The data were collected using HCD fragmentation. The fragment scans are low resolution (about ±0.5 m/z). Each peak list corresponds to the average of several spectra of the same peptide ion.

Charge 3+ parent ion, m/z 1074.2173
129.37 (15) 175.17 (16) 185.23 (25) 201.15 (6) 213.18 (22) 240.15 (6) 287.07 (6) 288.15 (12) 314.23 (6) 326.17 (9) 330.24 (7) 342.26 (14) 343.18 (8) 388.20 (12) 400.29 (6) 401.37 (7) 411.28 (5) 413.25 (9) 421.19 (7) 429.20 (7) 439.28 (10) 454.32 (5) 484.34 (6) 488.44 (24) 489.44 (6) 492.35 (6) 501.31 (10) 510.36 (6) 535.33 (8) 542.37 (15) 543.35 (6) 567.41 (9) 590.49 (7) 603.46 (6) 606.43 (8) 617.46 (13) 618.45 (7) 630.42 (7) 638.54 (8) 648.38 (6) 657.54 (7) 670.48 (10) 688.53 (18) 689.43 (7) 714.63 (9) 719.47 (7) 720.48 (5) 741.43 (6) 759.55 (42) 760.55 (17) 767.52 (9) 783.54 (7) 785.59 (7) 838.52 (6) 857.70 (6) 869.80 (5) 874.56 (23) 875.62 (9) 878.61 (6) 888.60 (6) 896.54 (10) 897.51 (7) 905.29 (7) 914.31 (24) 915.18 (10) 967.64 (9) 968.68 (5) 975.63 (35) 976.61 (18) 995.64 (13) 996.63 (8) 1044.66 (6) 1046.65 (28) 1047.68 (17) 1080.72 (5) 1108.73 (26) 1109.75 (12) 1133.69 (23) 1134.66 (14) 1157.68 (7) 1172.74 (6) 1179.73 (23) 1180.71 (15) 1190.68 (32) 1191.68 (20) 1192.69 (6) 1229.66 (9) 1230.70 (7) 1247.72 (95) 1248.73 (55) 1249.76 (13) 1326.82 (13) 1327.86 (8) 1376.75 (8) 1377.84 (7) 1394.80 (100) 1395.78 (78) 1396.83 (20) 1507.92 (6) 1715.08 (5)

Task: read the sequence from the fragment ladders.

The neutral mass calculated from the precursor m/z 1074.2173 and charge 3+ is 3219.630 Da.

From the C-terminus, the y series, with water plus one proton (19.018) as its origin:
y1 175.17: +156.15 = R
y2 288.15: +112.98 = L/I
y3 401.37: +113.22 = L/I
y4 488.44: +87.07 = S
y5 617.46: +129.02 = E
y6 688.53: +71.07 = A
y7 759.55: +71.02 = A
y8 874.56: +115.01 = D
y9 975.63: +101.07 = T
y10 1046.65: +71.02 = A
y11 1133.69: +87.04 = S
y12 1190.68: +56.99 = G
y13 1247.72: +57.04 = G
y14 1394.80: +147.08 = F
y15 1507.92: +113.12 = L/I
Gap between the last y ion and the whole peptide (MH+): 1712.72 = an open gap

Stepping through the b ions from the N-terminus, beginning from a proton (1.007):
b2 213.18: +212.17 = possibly D + P, or L/I + V
b3 342.26: +129.08 = E
b4 413.25: +70.99 = A
b5 542.37: +129.12 = E
b6 670.48: +128.11 = K/Q
b7 767.52: +97.04 = P
b9 995.64: +228.12 = possibly D + L/I, or E + V, or M + P, or N + N
b10 1108.73: +113.09 = L/I
b11 1179.73: +71.00 = A
b12 1326.82: +147.09 = F

Joining the ladders at b 1326.82 and y 1507.92: 386.90 = an open gap

What the steps support is {212.17}EAE(K/Q)P{228.12}LAF{386.90}LFGGSATDAAESLLR; they leave the rest open. Read L as L or I.

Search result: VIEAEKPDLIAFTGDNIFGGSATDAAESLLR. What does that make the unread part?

212.17 Da is VI, whose residues add up to 212.152.
228.12 Da is DL, whose residues add up to 228.111.
386.90 Da is TGDN, whose residues add up to 387.139.
Its calculated mass is 3219.630 Da, and the precursor gives 3219.630.

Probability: 99%
Fragment annotation: 175.17 is y1; 288.15 is y2; 401.37 is y3; 201.15 is y3^2; 488.44 is y4; 617.46 is y5; 688.53 is y6; 759.55 is y7; 874.56 is y8; 975.63 is y9; 1046.65 is y10; 1133.69 is y11; 567.41 is y11^2; 1190.68 is y12; 1247.72 is y13; 1394.80 is y14; 1507.92 is y15; 213.18 is b2; 342.26 is b3; 413.25 is b4; 542.37 is b5; 670.48 is b6; 767.52 is b7; 995.64 is b9; 1108.73 is b10; 1179.73 is b11; 590.49 is b11^2; 1326.82 is b12; 714.63 is b13^2; 857.70 is b16^2; 914.31 is b17^2; 1044.66 is b20^2; 741.43 is y7-H2O; 1172.74 is y12-H2O; 1229.66 is y13-H2O; 1376.75 is y14-H2O; 185.23 is a2; 314.23 is a3; 967.64 is a9; 1080.72 is a10; 489.44 is y4 M+1; 543.35 is b5 M+1; 689.43 is y6 M+1; 760.55 is y7 M+1; 875.62 is y8 M+1; 976.61 is y9 M+1; 996.63 is b9 M+1; 1047.68 is y10 M+1; 1109.75 is b10 M+1; 1134.66 is y11 M+1; 1180.71 is b11 M+1; 1191.68 is y12 M+1; 1248.73 is y13 M+1; 1327.86 is b12 M+1; 1395.78 is y14 M+1